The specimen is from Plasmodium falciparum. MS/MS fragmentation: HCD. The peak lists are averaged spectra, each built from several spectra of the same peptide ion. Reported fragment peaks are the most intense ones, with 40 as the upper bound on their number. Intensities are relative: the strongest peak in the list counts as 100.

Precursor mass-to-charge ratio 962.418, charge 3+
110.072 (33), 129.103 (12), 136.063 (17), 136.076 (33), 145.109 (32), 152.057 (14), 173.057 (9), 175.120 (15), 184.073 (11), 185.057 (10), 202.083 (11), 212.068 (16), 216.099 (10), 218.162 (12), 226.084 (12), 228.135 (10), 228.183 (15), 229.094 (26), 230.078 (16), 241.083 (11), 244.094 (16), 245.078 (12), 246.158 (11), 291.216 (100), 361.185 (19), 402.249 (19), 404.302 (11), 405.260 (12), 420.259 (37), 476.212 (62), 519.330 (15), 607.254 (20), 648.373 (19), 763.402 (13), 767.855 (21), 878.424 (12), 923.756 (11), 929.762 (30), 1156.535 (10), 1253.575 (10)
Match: [+144.1021]-TDDMLS[+79.9663]NEK[+144.1021]DDFNNDDEVEK[+144.1021]
Certainty: confident, 99%
Other possibilities: none in contention
Modified residues: an iTRAQ 4-plex tag on the N-terminus, phosphorylation on S6, an iTRAQ 4-plex tag on K9 and an iTRAQ 4-plex tag on K20
Elemental formula: C107[13C]9H182N28[15N]3O50PS
Theoretical neutral mass: 2884.2323 Da
Explained intensity: 69%
Order taken from the database: L5-D11, F12-N14
Peak identities:
| m/z | ion |
|---|---|
| 145.109 | whole tag |
| 202.083 | internal ND-28 |
| 216.099 | internal NE-28 |
| 218.162 | a1 |
| 226.084 | internal NE-18 |
| 229.094 | internal NN |
| 230.078 | internal ND |
| 244.094 | internal NE |
| 245.078 | internal DE |
| 246.158 | b1 |
| 291.216 | y1 |
| 361.185 | b2 |
| 402.249 | y2-18 |
| 420.259 | y2 |
| 476.212 | b3 |
| 519.330 | y3 |
| 607.254 | b4 |
| 648.373 | y4 |
| 763.402 | y5 |
| 767.855 | b11-98(2+) |
| 878.424 | y6 |
| 929.762 | precursor-98(3+) |
| 1156.535 | y17-98(2+) |
| 1253.575 | y9 |